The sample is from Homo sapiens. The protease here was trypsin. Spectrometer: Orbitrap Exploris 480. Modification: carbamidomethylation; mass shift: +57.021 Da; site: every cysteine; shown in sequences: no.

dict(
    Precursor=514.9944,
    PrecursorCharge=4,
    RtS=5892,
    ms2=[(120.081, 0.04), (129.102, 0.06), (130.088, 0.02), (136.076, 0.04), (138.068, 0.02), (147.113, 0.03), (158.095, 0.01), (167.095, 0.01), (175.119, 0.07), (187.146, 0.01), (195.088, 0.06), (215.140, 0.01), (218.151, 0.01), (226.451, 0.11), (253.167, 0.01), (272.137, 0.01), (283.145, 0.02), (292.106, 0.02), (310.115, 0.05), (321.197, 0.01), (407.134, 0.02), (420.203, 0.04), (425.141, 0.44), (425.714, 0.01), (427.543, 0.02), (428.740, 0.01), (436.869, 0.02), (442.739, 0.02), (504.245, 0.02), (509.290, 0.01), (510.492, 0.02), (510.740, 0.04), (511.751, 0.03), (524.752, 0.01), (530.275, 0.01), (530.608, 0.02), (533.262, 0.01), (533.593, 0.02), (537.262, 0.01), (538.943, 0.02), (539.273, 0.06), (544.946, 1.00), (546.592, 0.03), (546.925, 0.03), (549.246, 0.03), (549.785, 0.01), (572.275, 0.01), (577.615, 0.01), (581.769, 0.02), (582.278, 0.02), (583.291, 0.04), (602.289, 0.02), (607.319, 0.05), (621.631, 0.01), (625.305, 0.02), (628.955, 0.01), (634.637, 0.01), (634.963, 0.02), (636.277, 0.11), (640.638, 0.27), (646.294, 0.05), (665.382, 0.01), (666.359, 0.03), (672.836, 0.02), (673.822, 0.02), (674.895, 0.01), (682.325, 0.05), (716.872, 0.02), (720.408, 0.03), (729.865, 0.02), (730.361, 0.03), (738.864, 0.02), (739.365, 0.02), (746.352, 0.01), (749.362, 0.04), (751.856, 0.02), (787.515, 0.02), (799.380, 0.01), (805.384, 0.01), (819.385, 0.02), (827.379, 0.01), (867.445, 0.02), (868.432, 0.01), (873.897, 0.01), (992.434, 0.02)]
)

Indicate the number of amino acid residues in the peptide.
Length: 17 residues.

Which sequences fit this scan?
HGDDLRNTRNEISEMNR [almost certain, 99%]

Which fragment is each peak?
158.095 y1-NH3 | 167.095 a2 | 175.119 y1 | 195.088 b2 | 272.137 y2-NH3 | 292.106 b3-H2O | 310.115 b3 | 407.134 b4-H2O | 420.203 y3 | 425.141 b4 | 436.869 b11³⁺ | 510.492 parent-H2O⁴⁺ | 510.740 parent-NH3⁴⁺ | 524.752 b9-NH3²⁺ | 533.262 b9²⁺ | 544.946 y13³⁺ | 546.592 b14³⁺ | 546.925 b14³⁺ 13C | 549.246 y4 | 581.769 b10-NH3²⁺ | 583.291 y14³⁺ | 621.631 y15³⁺ | 625.305 y10²⁺ | 636.277 y5 | 640.638 y16³⁺ | 646.294 b11-NH3²⁺ | 682.325 y11²⁺ | 746.352 b13-NH3²⁺ | 749.362 y6 | 751.856 y12-NH3²⁺ | 819.385 b14²⁺

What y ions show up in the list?
y1, y3, y4, y5, y6, y10, y11, y13, y14, y15 and y16.